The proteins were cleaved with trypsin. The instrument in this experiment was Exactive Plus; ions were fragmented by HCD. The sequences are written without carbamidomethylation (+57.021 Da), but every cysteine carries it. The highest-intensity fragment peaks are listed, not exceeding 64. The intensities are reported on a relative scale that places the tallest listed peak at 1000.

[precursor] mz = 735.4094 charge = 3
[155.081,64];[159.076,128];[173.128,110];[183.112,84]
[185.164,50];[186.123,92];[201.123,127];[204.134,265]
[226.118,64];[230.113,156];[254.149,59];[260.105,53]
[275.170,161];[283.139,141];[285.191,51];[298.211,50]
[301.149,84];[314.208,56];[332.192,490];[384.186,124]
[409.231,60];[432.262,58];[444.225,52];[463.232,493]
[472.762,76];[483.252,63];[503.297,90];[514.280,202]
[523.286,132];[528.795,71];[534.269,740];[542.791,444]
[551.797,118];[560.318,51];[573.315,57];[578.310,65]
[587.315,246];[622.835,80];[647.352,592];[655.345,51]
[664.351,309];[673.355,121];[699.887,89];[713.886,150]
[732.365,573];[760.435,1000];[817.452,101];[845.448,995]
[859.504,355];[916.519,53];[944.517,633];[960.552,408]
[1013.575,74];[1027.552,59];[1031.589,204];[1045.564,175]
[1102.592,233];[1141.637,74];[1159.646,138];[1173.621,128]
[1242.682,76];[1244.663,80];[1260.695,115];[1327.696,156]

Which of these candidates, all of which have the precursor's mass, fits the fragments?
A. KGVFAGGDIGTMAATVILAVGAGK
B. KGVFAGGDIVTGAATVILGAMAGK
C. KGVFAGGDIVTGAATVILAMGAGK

Final answer: C, KGVFAGGDIVTGAATVILAMGAGK. How many b and y ions match? 10 for A, 28 for B and 30 for C.

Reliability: 99%
Ion assignments: 159.076: internal-TG | 173.128: internal-VT-CO | 183.112: internal-VT-H2O | 186.123: b2 | 201.123: internal-VT | 204.134: y2 | 230.113: internal-TGA | 260.105: internal-AMG | 275.170: y3 | 285.191: b3 | 298.211: internal-ILA | 301.149: internal-TGAA | 314.208: internal-IVT | 332.192: y4 | 432.262: b4 | 463.232: y5 | 472.762: b10²⁺ | 503.297: b5 | 514.280: b11-H2O²⁺ | 523.286: b11²⁺ | 534.269: y6 | 542.791: b12-H2O²⁺ | 551.797: b12²⁺ | 560.318: b6 | 578.310: b13-H2O²⁺ | 587.315: b13²⁺ | 622.835: b14²⁺ | 647.352: y7 | 664.351: b15-H2O²⁺ | 673.355: b15²⁺ | 713.886: b16-H2O²⁺ | 732.365: b8 | 760.435: y8 | 817.452: a9 | 845.448: b9 | 859.504: y9 | 916.519: a10 | 944.517: b10 | 960.552: y10 | 1013.575: y11-H2O | 1027.552: b11-H2O | 1031.589: y11 | 1045.564: b11 | 1102.592: b12 | 1141.637: y13-H2O | 1159.646: y13 | 1173.621: b13 | 1242.682: y14-H2O | 1244.663: b14 | 1260.695: y14 | 1327.696: b15-H2O